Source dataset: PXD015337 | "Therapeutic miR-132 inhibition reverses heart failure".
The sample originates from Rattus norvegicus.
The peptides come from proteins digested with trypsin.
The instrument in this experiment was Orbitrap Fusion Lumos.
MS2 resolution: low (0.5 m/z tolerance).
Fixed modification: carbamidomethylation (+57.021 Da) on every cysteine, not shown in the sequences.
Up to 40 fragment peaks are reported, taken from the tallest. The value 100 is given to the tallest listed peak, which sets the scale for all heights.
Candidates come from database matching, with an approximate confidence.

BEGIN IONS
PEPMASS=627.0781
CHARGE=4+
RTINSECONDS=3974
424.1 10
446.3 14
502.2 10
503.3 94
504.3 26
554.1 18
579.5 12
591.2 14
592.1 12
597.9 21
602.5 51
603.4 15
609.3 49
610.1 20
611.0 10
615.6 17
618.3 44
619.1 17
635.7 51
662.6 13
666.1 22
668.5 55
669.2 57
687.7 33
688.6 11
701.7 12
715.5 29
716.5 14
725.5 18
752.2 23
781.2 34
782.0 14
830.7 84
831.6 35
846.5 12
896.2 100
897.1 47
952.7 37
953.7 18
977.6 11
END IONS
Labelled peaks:
mz,ion
446.3,y4
503.3,y5
602.5,y6
715.5,y7
846.5,y8
424.1,y8++
666.1,y13++
701.7,y14++
752.2,y15++
781.2,b15++
830.7,b16++
896.2,b17++
597.9,b17+++
952.7,b18++
635.7,b18+++
668.5,b19+++
687.7,b20+++
725.5,b21+++
502.2,b4 or b9++
504.3,y5 13C
603.4,y6 13C
Peptide matches:
- QMKNDMAALTAAGKEVMIVGIGEK (99%)
Modifications: none
Elemental formula: C106H185N29O34S3
Error: +1.3 ppm
Explained intensity: 63%
Precursor neutral mass: 2504.283 Da
Residues whose order the peaks leave open: Q1-L9, A12-E15, G22-K24